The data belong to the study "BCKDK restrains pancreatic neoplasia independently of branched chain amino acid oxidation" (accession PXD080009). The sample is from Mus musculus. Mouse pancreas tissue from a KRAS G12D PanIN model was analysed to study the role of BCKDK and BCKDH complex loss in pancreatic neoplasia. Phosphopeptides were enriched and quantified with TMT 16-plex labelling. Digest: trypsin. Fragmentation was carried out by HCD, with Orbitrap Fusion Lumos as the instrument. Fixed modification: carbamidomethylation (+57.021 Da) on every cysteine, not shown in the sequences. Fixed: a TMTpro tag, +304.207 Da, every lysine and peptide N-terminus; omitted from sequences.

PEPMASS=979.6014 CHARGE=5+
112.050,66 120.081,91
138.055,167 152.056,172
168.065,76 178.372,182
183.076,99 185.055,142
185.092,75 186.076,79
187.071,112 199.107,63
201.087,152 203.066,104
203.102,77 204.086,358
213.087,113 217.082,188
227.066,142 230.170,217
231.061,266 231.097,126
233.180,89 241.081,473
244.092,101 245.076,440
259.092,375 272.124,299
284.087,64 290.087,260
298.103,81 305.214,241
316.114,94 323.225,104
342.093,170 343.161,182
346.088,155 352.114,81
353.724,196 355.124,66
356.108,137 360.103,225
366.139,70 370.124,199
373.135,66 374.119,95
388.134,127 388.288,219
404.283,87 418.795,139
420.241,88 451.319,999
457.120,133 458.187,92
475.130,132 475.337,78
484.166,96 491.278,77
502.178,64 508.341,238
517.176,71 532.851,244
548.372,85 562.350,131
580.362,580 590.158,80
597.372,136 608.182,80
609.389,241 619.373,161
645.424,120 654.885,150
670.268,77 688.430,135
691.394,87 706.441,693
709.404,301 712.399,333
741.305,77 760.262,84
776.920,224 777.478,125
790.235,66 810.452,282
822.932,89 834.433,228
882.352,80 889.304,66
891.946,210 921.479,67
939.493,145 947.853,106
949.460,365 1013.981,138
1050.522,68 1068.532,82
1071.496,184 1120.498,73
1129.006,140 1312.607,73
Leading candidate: VKLDEDDEDDDEDDEDDEDDDDDDFDEEETEEK (secure, 99%)
Modified residues: only the fixed ones
Formula: C178[13C]21H292N38[15N]6O98
Mass error: -0.8 ppm
Explained intensity: 43%
Cleavages seen: 21 of 32
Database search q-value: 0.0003
Protein match: Nucleophosmin (Npm1, Q61937)
Residues: 156-188
Measured neutral mass: 4892.971 Da
Residues whose order the peaks leave open: E15-F25, D26-E27
Ion assignments: immonium F 120.081 | whole tag 305.214 | internal-DED-H2O 342.093 | internal-DDD 346.088 | internal-DEE-H2O 356.108 | internal-DED 360.103 | internal-EEE-H2O 370.124 | internal-DEE 374.119 | internal-EEE 388.134 | b1 404.283 | b2 2+ 418.795 | y1 451.319 | internal-DEDD 475.130 | b3 2+ 475.337 | b4 2+ 532.851 | y2-H2O 562.350 | y2 580.362 | b5 2+ 597.372 | b6 2+ 654.885 | y3-H2O 691.394 | y3 709.404 | b7 2+ 712.399 | b8 2+ 776.920 | y4 810.452 | b9 2+ 834.433 | b10 2+ 891.946 | y5-H2O 921.479 | y5 939.493 | b11 2+ 949.460 | b12 2+ 1013.981 | y6-H2O 1050.522 | y6 1068.532 | b13 2+ 1071.496 | b14-NH3 2+ 1120.498 | b14 2+ 1129.006 | y8 1312.607